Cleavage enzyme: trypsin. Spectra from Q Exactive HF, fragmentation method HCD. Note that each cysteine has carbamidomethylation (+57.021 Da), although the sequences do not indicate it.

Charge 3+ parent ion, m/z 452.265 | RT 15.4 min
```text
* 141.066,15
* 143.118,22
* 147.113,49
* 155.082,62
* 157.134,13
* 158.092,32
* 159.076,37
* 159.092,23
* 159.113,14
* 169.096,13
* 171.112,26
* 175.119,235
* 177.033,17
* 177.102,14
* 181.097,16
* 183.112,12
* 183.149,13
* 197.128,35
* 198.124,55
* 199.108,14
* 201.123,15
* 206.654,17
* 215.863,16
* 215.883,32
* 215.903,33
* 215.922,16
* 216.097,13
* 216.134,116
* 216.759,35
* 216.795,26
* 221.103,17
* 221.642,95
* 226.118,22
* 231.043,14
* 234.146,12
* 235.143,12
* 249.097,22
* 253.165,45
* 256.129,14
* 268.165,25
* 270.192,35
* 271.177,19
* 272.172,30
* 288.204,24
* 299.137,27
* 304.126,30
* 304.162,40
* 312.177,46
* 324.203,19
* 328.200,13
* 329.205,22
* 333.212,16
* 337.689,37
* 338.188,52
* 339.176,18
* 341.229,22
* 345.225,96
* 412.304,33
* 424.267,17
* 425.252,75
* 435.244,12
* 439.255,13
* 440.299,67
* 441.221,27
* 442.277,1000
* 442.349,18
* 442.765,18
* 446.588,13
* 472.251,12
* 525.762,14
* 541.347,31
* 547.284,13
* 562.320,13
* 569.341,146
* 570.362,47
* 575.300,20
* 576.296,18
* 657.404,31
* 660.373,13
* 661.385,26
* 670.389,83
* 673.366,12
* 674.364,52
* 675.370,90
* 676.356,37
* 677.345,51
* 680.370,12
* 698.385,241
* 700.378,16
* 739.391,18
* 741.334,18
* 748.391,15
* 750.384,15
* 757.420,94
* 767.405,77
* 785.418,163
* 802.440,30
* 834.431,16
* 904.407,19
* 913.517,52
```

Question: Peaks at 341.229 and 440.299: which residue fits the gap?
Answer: They sit 99.070 apart, and that matches valine (V) (residue mass 99.068).

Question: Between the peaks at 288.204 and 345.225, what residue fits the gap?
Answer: Gap of 57.021 observed, consistent with residue mass 57.021 for glycine (G).

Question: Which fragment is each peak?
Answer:
143.118  internal-AV-CO
155.082  internal-PG
158.092  y1-NH3
171.112  internal-AV
175.119  y1
198.124  internal-SK-H2O
216.134  internal-SK
221.642  y4^2
253.165  b2-NH3
268.165  internal-PGL
270.192  b2
271.177  y2-NH3
288.204  y2
324.203  b3-NH3
328.200  y3-NH3
329.205  y6^2
341.229  b3
345.225  y3
412.304  a4
424.267  y4-H2O
425.252  y4-NH3
440.299  b4
442.277  y4
446.588  precursor-NH3^3
541.347  a5
569.341  b5
657.404  y6
670.389  a6
680.370  b6-H2O
698.385  b6
757.420  a7
767.405  b7-H2O
785.418  b7
913.517  b8

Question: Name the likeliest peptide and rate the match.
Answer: LRAVEESKPGLR
Conf.: 0.99

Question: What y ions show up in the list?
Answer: y1, y2, y3, y4 and y6.

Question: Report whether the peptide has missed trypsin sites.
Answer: 1 missed, following R2.